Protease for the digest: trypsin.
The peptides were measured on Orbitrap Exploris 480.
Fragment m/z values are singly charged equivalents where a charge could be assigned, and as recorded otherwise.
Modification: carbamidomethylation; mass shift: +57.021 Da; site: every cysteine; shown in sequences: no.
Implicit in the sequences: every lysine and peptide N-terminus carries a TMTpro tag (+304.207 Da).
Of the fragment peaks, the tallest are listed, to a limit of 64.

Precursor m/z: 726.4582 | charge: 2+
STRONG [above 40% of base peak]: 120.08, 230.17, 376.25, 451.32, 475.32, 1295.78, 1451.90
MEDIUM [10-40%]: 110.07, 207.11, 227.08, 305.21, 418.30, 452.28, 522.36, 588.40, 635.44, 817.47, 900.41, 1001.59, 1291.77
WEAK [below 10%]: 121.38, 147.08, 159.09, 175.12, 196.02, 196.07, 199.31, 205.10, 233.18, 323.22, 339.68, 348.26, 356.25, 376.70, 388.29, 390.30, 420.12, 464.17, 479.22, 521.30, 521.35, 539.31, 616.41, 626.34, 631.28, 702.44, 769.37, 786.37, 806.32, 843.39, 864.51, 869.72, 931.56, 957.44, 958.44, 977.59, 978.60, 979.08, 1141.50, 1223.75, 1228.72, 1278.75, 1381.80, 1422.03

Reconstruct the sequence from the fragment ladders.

For precursor m/z 726.4582 and charge 2+: neutral mass 1450.902 Da.

The y ladder begins at 19.018 (water plus a proton) and is read from the C-terminus:
y1 451.32: +432.30 = K(+304.21)
y2 522.36: +71.04 = A
y3 635.44: +113.08 = L/I
y5 864.51: +229.07 = a gap that may be D + N (this step gives no order)
y6 977.59: +113.08 = L/I
From the last y ion up to MH+: 474.32 = a gap that may be A + V, or G + L/I, after taking off the terminal +304.21 (this step gives no order)

Stepping through the b ions from the N-terminus, beginning from a proton (1.007):
b1 376.25: +375.24 = A with the terminal +304.21
b2 475.32: +99.07 = V
b3 588.40: +113.08 = L/I
b4 702.44: +114.04 = N
b5 817.47: +115.03 = D
b7 1001.59: +184.12 = a gap that may be A + L/I (this step gives no order)
What is left from the last b ion to MH+ less water: 432.31 = K(+304.21)

The match is AVLNDIAK (calculated mass 1450.900 Da). The ladders do not distinguish L from I.

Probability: 0.99
Peak labels: {"precursor": 1451.90, "y1": 451.32, "b2": 475.32, "b1": 376.25, "cleaved tag": 305.21, "b5": 817.47, "y2": 522.36, "y3": 635.44, "b3": 588.40, "b7": 1001.59, "y5": 864.51, "b4": 702.44, "a1": 348.26, "y6": 977.59}